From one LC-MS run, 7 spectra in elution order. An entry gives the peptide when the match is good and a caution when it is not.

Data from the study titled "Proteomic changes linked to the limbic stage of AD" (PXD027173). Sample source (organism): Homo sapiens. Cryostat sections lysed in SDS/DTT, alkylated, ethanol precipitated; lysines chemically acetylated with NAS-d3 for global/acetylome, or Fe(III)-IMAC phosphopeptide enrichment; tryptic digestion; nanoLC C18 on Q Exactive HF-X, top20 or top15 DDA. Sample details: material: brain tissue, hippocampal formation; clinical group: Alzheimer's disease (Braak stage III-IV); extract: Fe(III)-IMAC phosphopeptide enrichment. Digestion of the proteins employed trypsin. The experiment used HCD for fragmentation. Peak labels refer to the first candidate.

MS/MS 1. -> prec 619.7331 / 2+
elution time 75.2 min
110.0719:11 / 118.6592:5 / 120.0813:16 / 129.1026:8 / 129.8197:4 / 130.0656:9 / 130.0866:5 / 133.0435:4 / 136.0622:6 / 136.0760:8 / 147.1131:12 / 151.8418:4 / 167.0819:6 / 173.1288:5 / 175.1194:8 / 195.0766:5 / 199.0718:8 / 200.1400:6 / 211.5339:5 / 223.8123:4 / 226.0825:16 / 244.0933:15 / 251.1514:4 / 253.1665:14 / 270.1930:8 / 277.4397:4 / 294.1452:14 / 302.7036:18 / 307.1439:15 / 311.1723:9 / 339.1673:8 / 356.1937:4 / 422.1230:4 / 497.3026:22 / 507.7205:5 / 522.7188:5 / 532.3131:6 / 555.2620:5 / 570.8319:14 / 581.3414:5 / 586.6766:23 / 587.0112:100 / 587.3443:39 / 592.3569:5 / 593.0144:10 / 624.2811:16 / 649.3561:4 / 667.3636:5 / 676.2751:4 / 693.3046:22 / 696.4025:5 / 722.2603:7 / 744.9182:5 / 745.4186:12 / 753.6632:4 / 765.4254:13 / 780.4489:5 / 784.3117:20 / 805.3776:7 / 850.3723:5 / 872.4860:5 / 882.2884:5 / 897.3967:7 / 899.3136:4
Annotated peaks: 147.1131 [y1 +K]; 307.1439 [y2 +C(cam)]; 555.2620 [y4 +TF]; 722.2603 [y5 +S(ph)]; 882.2884 [y6 +C(cam)]; 244.0933 [b2 +EN]; 129.1026 [y1-H2O]; 130.0866 [y1-NH3]; 624.2811 [y5-H3PO4]; 784.3117 [y6-H3PO4]; 897.3967 [y7-H3PO4]; 226.0825 [b2-H2O]; 339.1673 [b3-H2O]; 120.0813 [imm. F]; 133.0435 [imm. C(cam)]
Likeliest peptide: ENLC(cam)S(ph)TFC(cam)K, 95%
Elemental formula: C47H76N13O20PS2; Calculated mass: 1237.4509 Da; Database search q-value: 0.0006; Taxon: Bos taurus; Observed mass: 1237.452 Da

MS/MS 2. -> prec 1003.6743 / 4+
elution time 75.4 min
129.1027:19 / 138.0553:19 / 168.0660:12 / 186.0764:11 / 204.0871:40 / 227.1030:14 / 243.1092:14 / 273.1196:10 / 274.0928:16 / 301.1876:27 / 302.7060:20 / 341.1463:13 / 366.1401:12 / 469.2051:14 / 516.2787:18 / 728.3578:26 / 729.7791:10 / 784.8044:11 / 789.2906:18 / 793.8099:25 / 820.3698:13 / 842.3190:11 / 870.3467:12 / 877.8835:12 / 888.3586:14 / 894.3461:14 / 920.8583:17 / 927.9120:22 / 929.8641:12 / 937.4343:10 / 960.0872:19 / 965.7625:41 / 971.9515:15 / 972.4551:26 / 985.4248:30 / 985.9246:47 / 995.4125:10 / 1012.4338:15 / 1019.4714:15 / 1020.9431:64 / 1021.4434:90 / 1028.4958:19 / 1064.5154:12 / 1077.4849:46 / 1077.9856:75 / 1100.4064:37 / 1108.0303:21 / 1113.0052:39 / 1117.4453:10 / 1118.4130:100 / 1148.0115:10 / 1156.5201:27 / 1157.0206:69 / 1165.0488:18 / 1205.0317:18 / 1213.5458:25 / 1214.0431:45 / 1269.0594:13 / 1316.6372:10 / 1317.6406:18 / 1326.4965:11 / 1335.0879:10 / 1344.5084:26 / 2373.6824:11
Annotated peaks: 301.1876 [y3 +GPK]; 516.2787 [y5 +TN]; 728.3578 [y7 +PD]; 927.9120 [y18^2]; 985.4248 [y19^2 +D]; 1020.9431 [y20^2 +A]; 1077.4849 [y21^2 +L]; 1113.0052 [y22^2 +A]; 1156.5201 [y23^2 +S]; 1213.5458 [y24^2 +N]; 789.2906 [b7]; 888.3586 [b8 +V]; 1118.4130 [b10 +DD]; 1344.5084 [b12 +PE]; 729.7791 [b13^2 +N]; 793.8099 [b14^2 +Q]; 894.3461 [b16^2 +NS]; 929.8641 [b17^2 +A]; 129.1027 [y1-H2O]; 971.9515 [y20-H3PO4^2]; 1012.4338 [y20-NH3^2]; 1028.4958 [y21-H3PO4^2]; 1148.0115 [y23-NH3^2]; 1205.0317 [y24-NH3^2]; 1269.0594 [y25-NH3^2]; 870.3467 [b8-H2O]; 1100.4064 [b10-H2O]; 1326.4965 [b12-H2O]; 784.8044 [b14-H2O^2]; 842.3190 [b15-NH3^2]; 920.8583 [b17-H2O^2]; 227.1030 [int. PE]; 243.1092 [int. NQ]; 273.1196 [int. NSA]; 341.1463 [int. PEN]; 469.2051 [int. PENQ]; 972.4551 [y20-H3PO4^2 iso1]; 985.9246 [y19^2 iso1]; 1021.4434 [y20^2 iso1]; 1077.9856 [y21^2 iso1]; 1157.0206 [y23^2 iso1]; 1214.0431 [y24^2 iso1]
Likeliest peptide: EDEKGDDVDDPENQNSALADTDASGGLTKES(ph)PDTNGPK, 70%; EDEKGDDVDDPENQNSALADTDAS(ph)GGLTKESPDTNGPK, 5%; EDEKGDDVDDPENQNSALADTDASGGLT(ph)KESPDTNGPK, 5%
Taxon: Homo sapiens; Observed mass: 4010.668 Da

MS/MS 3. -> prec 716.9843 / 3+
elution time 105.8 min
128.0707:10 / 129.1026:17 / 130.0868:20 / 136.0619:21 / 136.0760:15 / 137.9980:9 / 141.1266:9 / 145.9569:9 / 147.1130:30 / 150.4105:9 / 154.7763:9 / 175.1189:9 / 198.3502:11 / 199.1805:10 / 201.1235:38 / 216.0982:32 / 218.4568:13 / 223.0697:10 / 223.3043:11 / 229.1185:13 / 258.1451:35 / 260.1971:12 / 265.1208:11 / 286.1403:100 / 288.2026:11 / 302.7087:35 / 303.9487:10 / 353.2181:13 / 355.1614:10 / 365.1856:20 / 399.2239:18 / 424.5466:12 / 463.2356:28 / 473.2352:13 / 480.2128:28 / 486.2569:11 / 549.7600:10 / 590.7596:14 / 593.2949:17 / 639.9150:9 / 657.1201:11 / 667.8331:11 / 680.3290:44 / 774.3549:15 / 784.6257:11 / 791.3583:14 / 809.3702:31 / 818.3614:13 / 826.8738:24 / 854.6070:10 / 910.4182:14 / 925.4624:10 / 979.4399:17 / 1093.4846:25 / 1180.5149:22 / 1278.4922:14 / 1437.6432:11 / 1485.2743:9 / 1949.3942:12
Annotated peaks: 147.1130 [y1 +K]; 365.1856 [y3 +SM]; 480.2128 [y4 +D]; 593.2949 [y5 +L]; 680.3290 [y6 +S]; 809.3702 [y7 +E]; 910.4182 [y8 +T]; 1278.4922 [y11 +SNS(ph)]; 286.1403 [b3 +GDI]; 399.2239 [b4 +I]; 486.2569 [b5 +S]; 129.1026 [y1-H2O]; 130.0868 [y1-NH3]; 791.3583 [y7-H2O]; 979.4399 [y9-H3PO4]; 1093.4846 [y10-H3PO4]; 1180.5149 [y11-H3PO4]; 590.7596 [y11-H3PO4^2]; 1437.6432 [y14-H3PO4]; 826.8738 [y16-H3PO4^2]; 258.1451 [a3]; 201.1235 [int. IS]; 216.0982 [int. SQ]; 229.1185 [int. DI]
Likeliest peptide: GDIISQSGLSNS(ph)TESLDSMK, 90%; GDIISQSGLS(ph)NSTESLDSMK, 5%
Elemental formula: C83H142N23O39PS; Calculated mass: 2147.9294 Da; Taxon: Homo sapiens; Observed mass: 2147.931 Da

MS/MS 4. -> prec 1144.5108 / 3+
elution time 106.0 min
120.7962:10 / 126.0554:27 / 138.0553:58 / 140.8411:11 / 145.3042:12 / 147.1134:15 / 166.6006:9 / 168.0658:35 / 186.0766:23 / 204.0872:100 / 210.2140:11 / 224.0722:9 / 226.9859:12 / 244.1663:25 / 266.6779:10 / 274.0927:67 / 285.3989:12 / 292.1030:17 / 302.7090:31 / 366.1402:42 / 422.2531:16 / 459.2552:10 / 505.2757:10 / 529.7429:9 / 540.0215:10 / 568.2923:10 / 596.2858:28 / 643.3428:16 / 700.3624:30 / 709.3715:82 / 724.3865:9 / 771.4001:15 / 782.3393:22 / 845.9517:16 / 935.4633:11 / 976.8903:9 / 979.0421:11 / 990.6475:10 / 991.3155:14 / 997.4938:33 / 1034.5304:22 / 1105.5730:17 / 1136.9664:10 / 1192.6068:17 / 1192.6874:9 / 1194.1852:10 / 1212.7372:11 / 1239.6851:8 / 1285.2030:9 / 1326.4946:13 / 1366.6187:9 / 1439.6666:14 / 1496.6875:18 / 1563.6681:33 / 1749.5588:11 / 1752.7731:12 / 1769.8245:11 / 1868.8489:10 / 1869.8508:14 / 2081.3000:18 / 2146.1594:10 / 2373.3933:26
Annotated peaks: 147.1134 [y1 +K]; 244.1663 [y2 +P]; 459.2552 [y4 +SQ]; 643.3428 [y6 +PS]; 700.3624 [y7 +G]; 771.4001 [y8 +A]; 997.4938 [y10 +PE]; 1563.6681 [y15]; 782.3393 [y15^2]; 596.2858 [b5]; 709.3715 [b6 +L]; 935.4633 [b8 +PE]; 1034.5304 [b9 +V]; 1105.5730 [b10 +A]; 1192.6068 [b11 +S]; 1439.6666 [b13 +SC(cam)]; 1496.6875 [b14 +G]; 1868.8489 [b18]; 568.2923 [a5]; 1869.8508 [b18 iso1]
Likeliest peptide: HLDMVLPEVASSC(cam)GPSTSPSNTS(ph)PEAGPSSQPK, 80%; HLDMVLPEVASSC(cam)GPSTSPSNT(ph)SPEAGPSSQPK, 15%
Taxon: Homo sapiens; Observed mass: 3430.511 Da

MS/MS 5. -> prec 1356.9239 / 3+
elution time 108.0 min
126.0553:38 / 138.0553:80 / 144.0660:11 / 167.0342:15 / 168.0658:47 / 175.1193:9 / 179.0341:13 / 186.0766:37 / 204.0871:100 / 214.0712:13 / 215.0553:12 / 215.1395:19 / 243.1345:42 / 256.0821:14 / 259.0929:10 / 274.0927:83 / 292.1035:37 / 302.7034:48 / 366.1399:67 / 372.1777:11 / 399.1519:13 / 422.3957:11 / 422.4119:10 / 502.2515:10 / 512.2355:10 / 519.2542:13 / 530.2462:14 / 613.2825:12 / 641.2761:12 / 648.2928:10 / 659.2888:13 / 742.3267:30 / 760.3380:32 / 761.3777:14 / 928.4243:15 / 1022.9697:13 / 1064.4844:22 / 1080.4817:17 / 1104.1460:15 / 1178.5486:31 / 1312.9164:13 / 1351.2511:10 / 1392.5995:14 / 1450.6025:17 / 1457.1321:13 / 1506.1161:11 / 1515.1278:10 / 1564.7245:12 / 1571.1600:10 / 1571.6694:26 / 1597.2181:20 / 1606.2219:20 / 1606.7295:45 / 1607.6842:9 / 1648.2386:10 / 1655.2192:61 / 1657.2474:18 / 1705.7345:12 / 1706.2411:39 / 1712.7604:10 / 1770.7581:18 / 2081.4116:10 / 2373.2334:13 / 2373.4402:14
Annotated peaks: 175.1193 [y1 +R]; 519.2542 [y4 +NTE]; 648.2928 [y5 +E]; 761.3777 [y6 +I]; 1064.4844 [y9 +STD]; 1564.7245 [y13]; 1022.9697 [y17^2]; 1080.4817 [y18^2 +D]; 1178.5486 [y20^2 +PV]; 1392.5995 [y24^2]; 1571.1600 [y27^2 +LED]; 1655.2192 [y29^2 +PA]; 1705.7345 [y30^2 +T]; 243.1345 [b2 +IE]; 372.1777 [b3 +E]; 530.2462 [b5 +SA]; 659.2888 [b6 +E]; 760.3380 [b7 +T]; 928.4243 [b9 +PA]; 1506.1161 [y26-NH3^2]; 1606.2219 [y29-H3PO4^2]; 512.2355 [b5-H2O]; 641.2761 [b6-H2O]; 742.3267 [b7-H2O]; 1712.7604 [b17-H3PO4]; 215.1395 [a2]; 502.2515 [a5]; 1351.2511 [precursor-NH3^3]; 613.2825 [int. PALEDS]; 1571.6694 [y27^2 iso1]; 1606.7295 [y29-H3PO4^2 iso1]; 1706.2411 [y30^2 iso1]
Likeliest peptide: IEESAETPALEDSSSS(ph)PVDSQQHSWQVSTDIENTER, 55%; IEESAETPALEDSSS(ph)SPVDSQQHSWQVSTDIENTER, 15%; IEESAETPALEDS(ph)SSSPVDSQQHSWQVSTDIENTER, 10%; IEESAETPALEDSS(ph)SSPVDSQQHSWQVSTDIENTER, 10%
Taxon: Homo sapiens; Observed mass: 4067.750 Da

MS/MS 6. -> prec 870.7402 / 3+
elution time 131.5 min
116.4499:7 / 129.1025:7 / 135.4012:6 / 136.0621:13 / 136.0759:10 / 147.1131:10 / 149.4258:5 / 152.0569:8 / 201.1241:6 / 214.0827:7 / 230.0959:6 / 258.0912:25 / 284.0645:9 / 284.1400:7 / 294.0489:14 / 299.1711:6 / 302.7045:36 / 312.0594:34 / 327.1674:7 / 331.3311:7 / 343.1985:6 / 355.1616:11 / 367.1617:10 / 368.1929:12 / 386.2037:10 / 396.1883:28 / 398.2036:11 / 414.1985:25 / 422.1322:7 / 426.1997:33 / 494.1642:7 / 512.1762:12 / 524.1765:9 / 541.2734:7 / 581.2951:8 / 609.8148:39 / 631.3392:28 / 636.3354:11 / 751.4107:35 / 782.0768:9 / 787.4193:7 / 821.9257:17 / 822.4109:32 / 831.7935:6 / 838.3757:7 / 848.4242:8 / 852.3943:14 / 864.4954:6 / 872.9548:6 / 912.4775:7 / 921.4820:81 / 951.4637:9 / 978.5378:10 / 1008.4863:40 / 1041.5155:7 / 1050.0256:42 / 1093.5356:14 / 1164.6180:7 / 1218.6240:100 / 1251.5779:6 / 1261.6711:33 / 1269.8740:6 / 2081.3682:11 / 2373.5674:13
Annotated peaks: 147.1131 [y1 +K]; 541.2734 [y4 +HEQ]; 751.4107 [y6 +PL]; 864.4954 [y7 +L]; 978.5378 [y8 +N]; 1164.6180 [y9 +W]; 1261.6711 [y10 +P]; 631.3392 [y10^2]; 872.9548 [y15^2]; 921.4820 [y16^2 +P]; 1050.0256 [y18^2 +PC(cam)]; 1093.5356 [y19^2 +S]; 312.0594 [b3 +S(ph)GS]; 512.1762 [b5 +LS]; 129.1025 [y1-H2O]; 386.2037 [y3-H2O]; 912.4775 [y16-H2O^2]; 1041.5155 [y18-NH3^2]; 214.0827 [b3-H3PO4]; 294.0489 [b3-H2O]; 327.1674 [b4-H3PO4]; 414.1985 [b5-H3PO4]; 494.1642 [b5-H2O]; 1251.5779 [b13-H3PO4]; 284.0645 [a3]; 201.1241 [int. SL]; 230.0959 [int. PC(cam)-CO]; 258.0912 [int. PC(cam)]; 284.1400 [int. PW]; 367.1617 [int. PPGD]; 581.2951 [int. PPGDTL]
Likeliest peptide: S(ph)GSLSPC(cam)PPGDTLPWNLPLHEQK, 70%; SGS(ph)LSPC(cam)PPGDTLPWNLPLHEQK, 30%
Taxon: Homo sapiens; Observed mass: 2609.199 Da

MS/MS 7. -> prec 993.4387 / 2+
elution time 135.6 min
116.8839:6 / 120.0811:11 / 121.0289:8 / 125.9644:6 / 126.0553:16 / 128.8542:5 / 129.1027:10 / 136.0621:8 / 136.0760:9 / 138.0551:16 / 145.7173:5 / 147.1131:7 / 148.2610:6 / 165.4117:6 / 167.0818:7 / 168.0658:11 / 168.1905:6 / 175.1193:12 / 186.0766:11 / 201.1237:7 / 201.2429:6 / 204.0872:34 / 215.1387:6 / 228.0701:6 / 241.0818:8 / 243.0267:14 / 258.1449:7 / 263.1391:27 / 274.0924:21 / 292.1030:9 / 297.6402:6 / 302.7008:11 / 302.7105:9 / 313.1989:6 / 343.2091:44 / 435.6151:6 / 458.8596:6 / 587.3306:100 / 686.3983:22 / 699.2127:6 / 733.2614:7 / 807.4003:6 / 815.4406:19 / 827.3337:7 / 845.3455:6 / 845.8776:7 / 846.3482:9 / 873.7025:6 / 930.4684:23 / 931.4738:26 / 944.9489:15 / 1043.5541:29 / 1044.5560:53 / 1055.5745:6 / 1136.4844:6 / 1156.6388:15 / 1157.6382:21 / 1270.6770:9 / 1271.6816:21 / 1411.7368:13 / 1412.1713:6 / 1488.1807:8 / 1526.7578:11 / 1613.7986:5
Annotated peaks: 175.1193 [y1 +R]; 343.2091 [y3 +PA]; 587.3306 [y5 +PF]; 686.3983 [y6 +V]; 815.4406 [y7 +E]; 930.4684 [y8 +D]; 1043.5541 [y9 +L]; 1156.6388 [y10 +I]; 1270.6770 [y11 +N]; 1526.7578 [y14-NH3]; 845.3455 [b9-H3PO4]; 120.0811 [imm. F]; 931.4738 [y8 iso1]; 1157.6382 [y10 iso1]
Likeliest peptide: GSMS(ph)DSANILDEVPFPAR, 45%; GSMSDS(ph)ANILDEVPFPAR, 35%; GS(ph)MSDSANILDEVPFPAR, 15%
Taxon: Homo sapiens; Observed mass: 1984.863 Da